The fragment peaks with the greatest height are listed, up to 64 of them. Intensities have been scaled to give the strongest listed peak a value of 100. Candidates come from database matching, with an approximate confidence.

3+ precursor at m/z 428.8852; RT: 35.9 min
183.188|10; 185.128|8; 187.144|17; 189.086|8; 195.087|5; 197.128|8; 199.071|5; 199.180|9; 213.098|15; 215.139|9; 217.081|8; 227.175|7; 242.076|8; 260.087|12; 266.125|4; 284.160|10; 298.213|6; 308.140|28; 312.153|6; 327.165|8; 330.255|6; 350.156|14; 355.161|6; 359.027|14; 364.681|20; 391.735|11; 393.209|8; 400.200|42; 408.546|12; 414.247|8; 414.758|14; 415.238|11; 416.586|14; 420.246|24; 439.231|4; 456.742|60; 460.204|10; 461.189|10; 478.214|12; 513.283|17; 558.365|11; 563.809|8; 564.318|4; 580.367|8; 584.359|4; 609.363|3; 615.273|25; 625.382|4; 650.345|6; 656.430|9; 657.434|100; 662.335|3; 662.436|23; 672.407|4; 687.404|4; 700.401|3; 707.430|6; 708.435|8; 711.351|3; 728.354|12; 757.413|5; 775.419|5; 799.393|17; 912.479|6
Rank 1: [Carbamyl]-DTLLALHQHGH
Assignment confidence: 0.99
PTMs: carbamylation on the N-terminus
Molecular formula: C55H85N19O17
Theoretical neutral mass: 1283.6371 Da
Precursor error: -2.6 ppm
Cleavages seen: 9 of 10
Taxon: Homo sapiens
Stretches of unproven order: G10-H11
Fragment ions: 195.087 y2-18 | 213.098 y2 | 242.076 b2-18 | 260.087 b2 | 298.213 internal-LLA | 308.140 y5^2 | 350.156 y3 | 355.161 b3-18 | 364.681 y6^2 | 400.200 y7^2 | 456.742 y8^2 | 460.204 y4-18 | 461.189 y4-17 | 478.214 y4 | 513.283 y9^2 | 563.809 y10^2 | 615.273 y5 | 728.354 y6 | 799.393 y7 | 912.479 y8

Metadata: Species of origin: Homo sapiens. The sample: strain: BT-474; material: cultured breast cancer cells; extract: full proteome, hydrophilic strong anion exchange fractionation; fraction: 12. Fragmentation | HCD.